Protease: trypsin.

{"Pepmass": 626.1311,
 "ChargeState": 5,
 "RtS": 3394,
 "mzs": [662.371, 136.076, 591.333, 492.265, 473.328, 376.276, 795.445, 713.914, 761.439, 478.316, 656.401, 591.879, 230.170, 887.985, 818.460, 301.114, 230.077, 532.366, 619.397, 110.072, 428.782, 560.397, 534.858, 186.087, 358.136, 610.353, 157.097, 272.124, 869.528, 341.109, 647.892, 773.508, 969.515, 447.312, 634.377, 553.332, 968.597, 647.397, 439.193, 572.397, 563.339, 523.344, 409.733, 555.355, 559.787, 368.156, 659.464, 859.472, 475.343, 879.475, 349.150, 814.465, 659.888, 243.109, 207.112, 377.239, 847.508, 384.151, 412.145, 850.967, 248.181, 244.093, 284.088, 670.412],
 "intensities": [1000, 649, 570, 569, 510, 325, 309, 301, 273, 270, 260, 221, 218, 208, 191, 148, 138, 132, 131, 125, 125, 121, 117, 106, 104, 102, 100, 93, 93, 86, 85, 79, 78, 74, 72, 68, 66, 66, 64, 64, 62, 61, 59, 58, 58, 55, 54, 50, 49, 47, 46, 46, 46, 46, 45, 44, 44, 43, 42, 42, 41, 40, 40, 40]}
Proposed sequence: (tmt)-FDVAVGANDAYGQYDENLVQRVPK(tmt)
Match probability: 0.99
Modifications: a TMT 6/10/11-plex tag on the N-terminus and a TMT 6/10/11-plex tag on K24 | Chemical formula: C134[13C]8H218N34[15N]2O43 | Theoretical neutral mass: 3125.6188 Da | Precursor mass error: +0.1 ppm | Bonds covered: 19 of 23 | Observed mass: 3125.619 Da
Annotated peaks:
- y1, 376.276
- y2, 473.328
- y3, 572.397
- y5++, 428.782
- y6++, 478.316
- y7++, 534.858
- y8++, 591.879
- y9++, 656.401
- y10++, 713.914
- y11++, 795.445
- y12++, 859.472
- y13++, 887.985
- y14++, 969.515
- b1, 377.239
- b2, 492.265
- b3, 591.333
- b4, 662.371
- b5, 761.439
- b6, 818.460
- y9-H2O++, 647.397
- y9-NH3++, 647.892
- y12-NH3++, 850.967
- y13-NH3++, 879.475
- a3, 563.339
- a4, 634.377
- internal-VG, 157.097
- internal-AN, 186.087
- internal-ND, 230.077
- internal-GAN, 243.109
- internal-EN, 244.093
- internal-AND, 301.114
- internal-YGQ, 349.150
- internal-GAND, 358.136
- imm. Y, 136.076
- cleaved tag, 230.170